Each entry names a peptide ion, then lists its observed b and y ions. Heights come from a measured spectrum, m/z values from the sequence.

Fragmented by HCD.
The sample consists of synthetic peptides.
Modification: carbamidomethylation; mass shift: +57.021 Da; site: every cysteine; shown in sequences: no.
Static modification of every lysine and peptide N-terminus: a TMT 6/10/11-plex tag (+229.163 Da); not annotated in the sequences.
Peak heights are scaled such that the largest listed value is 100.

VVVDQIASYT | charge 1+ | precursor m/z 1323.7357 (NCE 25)
[
329.239 (20%) b1
428.307 (30%) b2
527.375 (37%) b3
642.402 (97%) b4
770.461 (63%) b5
883.545 (100%) b6
954.582 (79%) b7
995.504 (1%) y9
1041.614 (54%) b8
1204.677 (33%) b9
]

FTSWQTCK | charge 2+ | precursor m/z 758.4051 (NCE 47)
[
376.276 (42%) y1
377.239 (100%) b1
478.286 (53%) b2
536.306 (28%) y2
565.318 (51%) b3
637.354 (21%) y3
751.398 (8%) b4
765.413 (6%) y4
879.456 (8%) b5
951.492 (3%) y5
1038.524 (2%) y6
1139.572 (1%) y7
]

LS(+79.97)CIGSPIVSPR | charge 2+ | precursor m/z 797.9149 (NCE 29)
[
175.119 (21%) y1
272.172 (55%) y2
343.254 (100%) b1
359.204 (66%) y3
458.272 (26%) y4
510.253 (26%) b2
668.409 (57%) y6
755.441 (25%) y7
783.367 (49%) b4
812.462 (76%) y8
840.389 (12%) b5
925.547 (25%) y9
927.421 (12%) b6
1085.577 (80%) y10
1236.626 (15%) b9
]

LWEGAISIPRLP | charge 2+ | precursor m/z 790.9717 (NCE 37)
[
116.071 (11%) y1
343.254 (100%) b1
482.309 (51%) y4
529.334 (33%) b2
595.393 (11%) y5
658.376 (39%) b3
676.898 (80%) b10 2+
682.425 (19%) y6
715.398 (17%) b4
733.440 (15%) b11 2+
786.435 (47%) b5
795.509 (9%) y7
899.519 (28%) b6
923.567 (56%) y9
986.551 (39%) b7
1052.610 (31%) y10
1099.635 (21%) b8
1238.689 (58%) y11
1352.789 (8%) b10
]

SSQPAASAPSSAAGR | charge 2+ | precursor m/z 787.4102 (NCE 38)
[
175.119 (20%) y1
317.202 (43%) b1
404.234 (42%) b2
532.293 (90%) b3
645.331 (24%) y7
700.383 (26%) b5
716.369 (9%) y8
771.420 (23%) b6
803.401 (15%) y9
858.452 (16%) b7
874.438 (18%) y10
929.489 (21%) b8
1042.528 (100%) y12
1170.586 (11%) y13
1257.618 (10%) y14
1399.702 (11%) b14
]

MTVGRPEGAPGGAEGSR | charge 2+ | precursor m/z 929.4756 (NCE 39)
[
175.119 (54%) y1
262.151 (6%) y2
319.172 (100%) y3
361.211 (44%) b1
448.215 (8%) y4
462.258 (42%) b2
519.252 (4%) y5
561.327 (28%) b3
564.805 (4%) b9 2+
576.274 (6%) y6
618.348 (17%) b4
620.805 (5%) y13 2+
633.295 (4%) y7
649.316 (7%) y14 2+
698.850 (9%) y15 2+
705.872 (5%) b13 2+
730.348 (33%) y8
749.374 (9%) y16 2+
770.393 (23%) b14 2+
774.449 (40%) b5
798.904 (10%) b15 2+
801.385 (6%) y9
842.420 (21%) b16 2+
858.406 (72%) y10
1000.545 (36%) b7
1057.566 (5%) b8
1084.502 (90%) y12
1128.603 (12%) b9
1539.779 (19%) b14
]